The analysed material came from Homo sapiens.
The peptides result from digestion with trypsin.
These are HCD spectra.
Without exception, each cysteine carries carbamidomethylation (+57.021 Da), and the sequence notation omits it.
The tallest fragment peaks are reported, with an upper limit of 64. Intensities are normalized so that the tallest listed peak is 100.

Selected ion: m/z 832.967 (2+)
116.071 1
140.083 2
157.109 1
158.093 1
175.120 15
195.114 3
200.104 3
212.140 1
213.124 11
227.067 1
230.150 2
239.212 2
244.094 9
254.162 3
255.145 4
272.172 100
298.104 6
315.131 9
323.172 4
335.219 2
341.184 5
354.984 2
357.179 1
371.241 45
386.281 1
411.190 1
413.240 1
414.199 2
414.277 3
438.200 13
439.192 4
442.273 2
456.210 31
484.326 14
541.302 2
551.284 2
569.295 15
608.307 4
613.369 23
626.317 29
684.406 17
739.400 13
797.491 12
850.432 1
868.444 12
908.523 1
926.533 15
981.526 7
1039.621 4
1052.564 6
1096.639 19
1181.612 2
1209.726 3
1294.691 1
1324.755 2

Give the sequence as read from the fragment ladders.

Precursor neutral mass is 1663.919 Da (m/z 832.967, charge state 2+).

y series (read from the C-terminus; start 19.018, water plus a proton):
y1 175.120: +156.102 = R
y2 272.172: +97.052 = P
y3 371.241: +99.069 = V
y4 484.326: +113.085 = L/I
y5 613.369: +129.043 = E
y6 684.406: +71.037 = A
y7 797.491: +113.085 = L/I
y8 926.533: +129.042 = E
y9 1039.621: +113.088 = L/I
y10 1096.639: +57.018 = G
y11 1209.726: +113.087 = L/I
y12 1324.755: +115.029 = D
Beyond the last y ion, up to the whole peptide (MH+): 340.17 = unidentified residues

b ladder, starting at 1.007 for a proton, read from the N-terminus:
b? 213.124: +212.117 = unidentified residues
b? 341.184: +128.060 = Q
b? 456.210: +115.026 = D
b? 569.295: +113.085 = L/I
b? 626.317: +57.022 = G
b? 739.400: +113.083 = L/I
b? 868.444: +129.044 = E
b? 981.526: +113.082 = L/I
b? 1052.564: +71.038 = A
b? 1181.612: +129.048 = E
b? 1294.691: +113.079 = L/I
Step from the final b ion to the whole peptide (MH+ - H2O): 352.23 = unidentified residues

So far the sequence reads <212.117>QDLGLELAELVPR, with masses in place of the unread parts. Leu and Ile weigh the same, so both are written L.

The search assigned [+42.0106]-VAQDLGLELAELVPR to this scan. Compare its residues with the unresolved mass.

[+42.0106]-VA weighs 212.116, for the gap of 212.117.
Its calculated mass is 1663.914 Da, and the precursor gives 1663.919.

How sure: confident, 99%
Fragment annotation:
157.109  y1-H2O
158.093  y1-NH3
175.120  y1
195.114  b2-H2O
200.104  AQ internal
213.124  b2
244.094  QD internal
254.162  y2-H2O
255.145  y2-NH3
272.172  y2
315.131  AQD internal
323.172  b3-H2O
341.184  b3
357.179  QDL internal
371.241  y3
413.240  LGLE internal
414.199  QDLG internal
438.200  b4-H2O
456.210  b4
484.326  y4
541.302  a5
551.284  b5-H2O
569.295  b5
608.307  b6-H2O
613.369  y5
626.317  b6
684.406  y6
739.400  b7
797.491  y7
850.432  b8-H2O
868.444  b8
908.523  y8-H2O
926.533  y8
981.526  b9
1039.621  y9
1052.564  b10
1096.639  y10
1181.612  b11
1209.726  y11
1294.691  b12
1324.755  y12